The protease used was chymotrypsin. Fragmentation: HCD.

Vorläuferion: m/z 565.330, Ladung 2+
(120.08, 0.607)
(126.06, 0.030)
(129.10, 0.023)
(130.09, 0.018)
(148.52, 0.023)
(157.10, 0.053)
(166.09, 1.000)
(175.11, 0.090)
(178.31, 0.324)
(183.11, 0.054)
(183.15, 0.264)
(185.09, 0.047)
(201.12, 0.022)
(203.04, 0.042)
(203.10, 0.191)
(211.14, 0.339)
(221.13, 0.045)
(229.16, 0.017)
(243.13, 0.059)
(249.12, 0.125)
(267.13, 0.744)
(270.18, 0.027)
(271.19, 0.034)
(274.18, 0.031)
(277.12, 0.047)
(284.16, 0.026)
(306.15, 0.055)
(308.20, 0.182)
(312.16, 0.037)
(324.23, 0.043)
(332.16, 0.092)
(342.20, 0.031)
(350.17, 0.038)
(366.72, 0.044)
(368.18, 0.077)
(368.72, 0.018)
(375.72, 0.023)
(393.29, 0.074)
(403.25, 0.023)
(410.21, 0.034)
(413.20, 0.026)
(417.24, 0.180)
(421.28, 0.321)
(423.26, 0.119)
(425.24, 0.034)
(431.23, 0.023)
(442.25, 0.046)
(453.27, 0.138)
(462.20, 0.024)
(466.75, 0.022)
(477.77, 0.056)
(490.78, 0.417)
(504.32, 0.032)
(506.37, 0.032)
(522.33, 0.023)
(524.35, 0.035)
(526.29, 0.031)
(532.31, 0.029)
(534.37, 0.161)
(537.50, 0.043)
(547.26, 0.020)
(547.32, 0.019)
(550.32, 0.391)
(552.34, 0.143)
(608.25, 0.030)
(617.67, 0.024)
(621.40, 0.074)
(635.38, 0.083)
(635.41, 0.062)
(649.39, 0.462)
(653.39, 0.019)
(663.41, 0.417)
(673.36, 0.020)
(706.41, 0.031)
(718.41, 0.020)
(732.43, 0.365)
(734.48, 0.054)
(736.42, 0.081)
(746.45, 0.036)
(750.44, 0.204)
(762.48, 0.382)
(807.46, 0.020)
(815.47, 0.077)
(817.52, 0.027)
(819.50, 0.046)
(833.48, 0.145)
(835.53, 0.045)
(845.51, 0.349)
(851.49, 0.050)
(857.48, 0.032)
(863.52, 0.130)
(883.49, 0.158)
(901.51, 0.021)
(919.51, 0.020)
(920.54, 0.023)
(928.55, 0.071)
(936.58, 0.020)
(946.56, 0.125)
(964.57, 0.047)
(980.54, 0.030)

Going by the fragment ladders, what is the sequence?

The precursor, m/z 565.330 with charge state 2+, has neutral mass 1128.645 Da.

Series: y; read from: C-terminus; start: water plus a proton (19.018):
y1 166.09: +147.07 = F
y2 267.13: +101.04 = T
y3 368.18: +101.05 = T
y(n) 919.51: +551.33 = a stretch of undetermined residues
End of the y ladder to MH+: 210.14 = possibly L/I + P

b ladder, starting at 1.007 for a proton, read from the N-terminus:
b2 211.14: +210.13 = possibly L/I + P
b3 308.20: +97.06 = P
b4 421.28: +113.08 = L/I
b5 534.37: +113.09 = L/I
b6 663.41: +129.04 = E
b7 762.48: +99.07 = V
b8 863.52: +101.04 = T
b9 964.57: +101.05 = T
From the end of the b ladder to the whole peptide (MH+, less water): 147.07 = F

Result: [210.13]PLLEVTTF, incomplete where a mass is shown. Mass does not tell L from I, so L stands for either.

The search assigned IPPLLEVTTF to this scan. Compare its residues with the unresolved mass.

IP accounts for the 210.13 gap (calc. 210.137).
The peptide's calculated mass is 1128.643 Da.

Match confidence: 0.99
Annotation:
* 166.09 = y1
* 267.13 = y2
* 120.08 = imm. F
* 649.39 = PPLLEV internal
* 663.41 = b6
* 550.32 = PPLLE internal
* 762.48 = b7
* 845.51 = b8-H2O
* 211.14 = b2
* 421.28 = b4
* 183.15 = a2
* 203.10 = TT internal
* 308.20 = b3
* 534.37 = b5
* 552.34 = PLLEV internal
* 453.27 = PLLE internal
* 863.52 = b8
* 946.56 = b9-H2O
* 249.12 = y2-H2O
* 175.11 = TT-CO internal
* 368.18 = y3
* 393.29 = a4
* 635.41 = a6
* 243.13 = LE internal
* 734.48 = a7
* 183.11 = VT-H2O internal
* 185.09 = TT-H2O internal
* 964.57 = b9
* 835.53 = a8
* 324.23 = PLL internal
* 350.17 = y3-H2O
* 506.37 = a5
* 342.20 = LEV internal
* 201.12 = VT internal
* 901.51 = y8-H2O
* 919.51 = y8
* 936.58 = a9
* 653.39 = PLLEVT internal